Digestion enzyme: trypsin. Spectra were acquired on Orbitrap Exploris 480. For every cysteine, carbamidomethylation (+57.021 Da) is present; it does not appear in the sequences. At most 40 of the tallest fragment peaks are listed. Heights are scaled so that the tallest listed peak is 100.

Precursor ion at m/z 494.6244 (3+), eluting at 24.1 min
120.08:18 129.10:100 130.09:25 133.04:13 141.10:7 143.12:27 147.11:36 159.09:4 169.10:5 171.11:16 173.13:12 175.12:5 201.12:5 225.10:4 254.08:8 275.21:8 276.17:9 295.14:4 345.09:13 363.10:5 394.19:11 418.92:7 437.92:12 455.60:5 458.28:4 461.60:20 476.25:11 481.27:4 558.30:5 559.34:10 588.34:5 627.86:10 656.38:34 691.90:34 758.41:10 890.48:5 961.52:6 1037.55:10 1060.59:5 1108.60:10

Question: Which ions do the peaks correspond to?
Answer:
y1 +K 147.11
y2 +K 275.21
y9++ 559.34
y10+++ +H 418.92
y11++ +G 656.38
y11+++ 437.92
y12++ +A 691.90
y12+++ 461.60
b2 +VA 171.11
b10 1060.59
y1-H2O 129.10
y1-NH3 130.09
a2 143.12
internal-IS-CO 173.13
internal-IS 201.12
internal-FK 276.17
Imm-F 120.08

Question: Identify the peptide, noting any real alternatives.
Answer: VAGHERPISLFKK
Probability correct: 99%